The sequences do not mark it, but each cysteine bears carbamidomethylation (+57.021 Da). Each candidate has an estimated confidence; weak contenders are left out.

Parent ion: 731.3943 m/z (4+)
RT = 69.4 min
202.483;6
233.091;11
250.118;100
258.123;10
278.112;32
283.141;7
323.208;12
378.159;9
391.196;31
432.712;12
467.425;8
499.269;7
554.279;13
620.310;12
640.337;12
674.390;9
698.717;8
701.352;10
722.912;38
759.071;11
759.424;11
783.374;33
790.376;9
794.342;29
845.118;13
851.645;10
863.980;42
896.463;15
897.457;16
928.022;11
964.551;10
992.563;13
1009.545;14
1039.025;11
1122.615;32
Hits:
1. NYLAWYQQKPGQPPKLLIYWASTR picked at isotope +1 (prob. 0.90)
Calculated monoisotopic mass: 2920.5388 Da
Cleavages seen: 11 of 23
Species: Homo sapiens
Neutral mass: 2921.548 Da (M+1 peak)
Fragment matches: 250.118: a2, 258.123: AW internal, 278.112: b2, 323.208: PPK internal, 391.196: b3, 620.310: y5, 674.390: y11 2+, 722.912: y12 2+, 783.374: y6, 794.342: b6-NH3, 863.980: y15 2+, 896.463: y7, 928.022: y16 2+, 1009.545: y8, 1122.615: y9

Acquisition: The sample derives from Homo sapiens. Experimental condition: material: urine; method: MStern blot, Q Exactive, 75 min gradient, DDA. Proteins were cut into peptides with trypsin. Fragmented by HCD.